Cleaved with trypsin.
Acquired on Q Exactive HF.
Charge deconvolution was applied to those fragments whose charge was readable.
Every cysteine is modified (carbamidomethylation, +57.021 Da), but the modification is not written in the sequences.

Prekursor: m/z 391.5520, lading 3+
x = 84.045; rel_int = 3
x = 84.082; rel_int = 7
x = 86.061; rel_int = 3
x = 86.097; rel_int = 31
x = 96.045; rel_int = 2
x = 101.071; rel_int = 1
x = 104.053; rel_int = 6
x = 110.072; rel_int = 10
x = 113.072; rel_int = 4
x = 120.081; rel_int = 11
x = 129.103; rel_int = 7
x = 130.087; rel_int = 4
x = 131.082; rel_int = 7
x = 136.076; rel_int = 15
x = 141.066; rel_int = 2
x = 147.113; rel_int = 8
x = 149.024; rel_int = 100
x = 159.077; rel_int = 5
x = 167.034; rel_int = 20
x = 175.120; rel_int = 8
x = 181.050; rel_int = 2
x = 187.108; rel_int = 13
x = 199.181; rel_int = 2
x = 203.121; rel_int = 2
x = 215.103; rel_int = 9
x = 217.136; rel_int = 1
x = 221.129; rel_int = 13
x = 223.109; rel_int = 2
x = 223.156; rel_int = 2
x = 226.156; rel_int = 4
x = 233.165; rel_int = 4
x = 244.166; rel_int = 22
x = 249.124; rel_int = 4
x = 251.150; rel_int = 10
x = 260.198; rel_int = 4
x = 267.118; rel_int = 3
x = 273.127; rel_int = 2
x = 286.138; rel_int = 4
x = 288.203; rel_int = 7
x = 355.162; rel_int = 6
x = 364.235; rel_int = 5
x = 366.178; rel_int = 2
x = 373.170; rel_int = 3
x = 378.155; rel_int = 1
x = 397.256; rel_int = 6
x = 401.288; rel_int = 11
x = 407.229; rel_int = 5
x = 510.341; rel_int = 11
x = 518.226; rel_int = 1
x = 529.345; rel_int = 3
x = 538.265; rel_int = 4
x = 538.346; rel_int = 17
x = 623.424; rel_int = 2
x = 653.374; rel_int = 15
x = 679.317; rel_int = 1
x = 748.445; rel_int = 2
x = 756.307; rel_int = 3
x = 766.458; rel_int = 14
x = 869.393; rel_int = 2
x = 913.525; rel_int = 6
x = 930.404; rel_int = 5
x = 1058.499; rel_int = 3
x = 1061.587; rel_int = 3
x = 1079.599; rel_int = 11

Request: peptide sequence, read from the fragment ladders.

The 3+ precursor ion, m/z 391.5520, has neutral mass 1171.634 Da.

Take water plus a proton (19.018) as the start and read the y series from the C-terminus:
y1 175.120: +156.102 = R
y2 288.203: +113.083 = L/I
y3 401.288: +113.085 = L/I
y4 538.346: +137.058 = H
y5 653.374: +115.028 = D
y6 766.458: +113.084 = L/I
y7 913.525: +147.067 = F
The last y ion falls 259.12 short of MH+, which corresponds to a gap, perhaps C(+57.02) + V, or K + M, or M + Q

These steps get as far as [gap 259.12]FLDHLLR, leaving the gaps open. L is written for L/I.

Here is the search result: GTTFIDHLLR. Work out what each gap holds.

GTT accounts for the 259.12 gap (calc. 259.117).
The peptide's calculated mass is 1171.635 Da.

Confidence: firm
Fragment matches: 86.097 (L/I immonium), 110.072 (H immonium), 120.081 (F immonium), 131.082 (a2), 141.066 (b2-H2O), 159.077 (b2), 175.120 (y1), 288.203 (y2), 364.235 (int. HLL), 366.178 (int. IDH), 401.288 (y3), 538.346 (y4), 653.374 (y5), 748.445 (y6-H2O), 766.458 (y6), 913.525 (y7)